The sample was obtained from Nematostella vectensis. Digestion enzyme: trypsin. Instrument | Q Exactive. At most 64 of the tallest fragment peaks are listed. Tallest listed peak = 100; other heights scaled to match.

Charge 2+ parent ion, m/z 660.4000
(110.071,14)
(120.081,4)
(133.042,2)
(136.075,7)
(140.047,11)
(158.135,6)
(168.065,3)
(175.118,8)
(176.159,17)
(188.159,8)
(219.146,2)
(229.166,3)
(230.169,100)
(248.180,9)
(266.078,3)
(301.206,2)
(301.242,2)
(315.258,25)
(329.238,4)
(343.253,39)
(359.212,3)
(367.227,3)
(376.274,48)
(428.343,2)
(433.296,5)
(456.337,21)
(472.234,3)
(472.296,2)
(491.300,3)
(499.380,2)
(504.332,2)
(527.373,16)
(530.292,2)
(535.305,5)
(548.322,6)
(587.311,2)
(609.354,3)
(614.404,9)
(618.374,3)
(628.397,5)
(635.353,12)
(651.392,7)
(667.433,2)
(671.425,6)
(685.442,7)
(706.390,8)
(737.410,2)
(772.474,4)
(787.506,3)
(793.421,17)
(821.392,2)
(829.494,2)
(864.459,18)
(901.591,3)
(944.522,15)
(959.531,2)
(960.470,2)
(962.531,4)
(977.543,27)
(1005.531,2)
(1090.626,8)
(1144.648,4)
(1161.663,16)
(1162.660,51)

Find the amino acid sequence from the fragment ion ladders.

Given a precursor m/z of 660.4000 and a charge of 2+, the neutral mass equals 1318.785 Da.

Reading from the C-terminal end, the y series starts at water plus a proton (19.018):
y1 376.274: +357.256 = K(+229.16)
y2 491.300: +115.026 = D
y3 548.322: +57.022 = G
y4 635.353: +87.031 = S
y5 706.390: +71.037 = A
y6 793.421: +87.031 = S
y7 864.459: +71.038 = A
y8 977.543: +113.084 = L/I
Beyond the last y ion, up to the whole peptide (MH+): 342.25 = L/I with the terminal +229.16

b series (read from the N-terminus; start 1.007, a proton):
b1 343.253: +342.246 = L/I with the terminal +229.16
b2 456.337: +113.084 = L/I
b3 527.373: +71.036 = A
b4 614.404: +87.031 = S
b5 685.442: +71.038 = A
b6 772.474: +87.032 = S
b7 829.494: +57.020 = G
b8 944.522: +115.028 = D
What is left from the last b ion to MH+ less water: 357.26 = K(+229.16)

So the match is (tmt)-ILASASGDK(tmt), and its mass works out to 1318.786 Da. These steps cannot tell L from I.

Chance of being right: 99%
Interpreted peaks:
230.169  tag ion
315.258  a1
343.253  b1
376.274  y1
428.343  a2
456.337  b2
491.300  y2
499.380  a3
527.373  b3
548.322  y3
614.404  b4
635.353  y4
651.392  prec-18^2+
667.433  b5-18
685.442  b5
706.390  y5
772.474  b6
793.421  y6
829.494  b7
864.459  y7
944.522  b8
959.531  y8-18
977.543  y8